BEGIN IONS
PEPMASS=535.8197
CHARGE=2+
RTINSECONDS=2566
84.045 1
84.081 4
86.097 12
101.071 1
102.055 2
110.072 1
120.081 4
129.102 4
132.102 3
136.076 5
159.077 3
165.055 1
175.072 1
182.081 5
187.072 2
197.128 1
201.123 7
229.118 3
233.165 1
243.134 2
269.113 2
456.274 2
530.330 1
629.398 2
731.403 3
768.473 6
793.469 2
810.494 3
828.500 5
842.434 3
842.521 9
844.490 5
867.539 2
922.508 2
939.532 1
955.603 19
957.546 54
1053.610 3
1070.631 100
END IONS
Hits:
#1 DAVRVLREI | confident, 99%
Formula: C46H83N15O14
Mass error: +0.4 ppm
Explained intensity: 57%
Cleavages seen: 6 of 8
Residues the ladder does not order: V3-R4, L6-R7
Assignments: prec = 1070.631, y8 = 955.603, Imm-L/I = 86.097, y6-NH3 = 768.473, a2 = 159.077, y1 = 132.102, b7 = 810.494, y5 = 629.398, b2 = 187.072, y2-H2O = 243.134, b7-NH3 = 793.469, Imm-E = 102.055, b8-NH3 = 922.508, y7-NH3 = 867.539, Imm-E-H2O = 84.045, y4 = 530.330, b8 = 939.532

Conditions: The analysed material came from Homo sapiens. A protease was not used on the sample before the peptides were measured. The instrument was Q Exactive HF.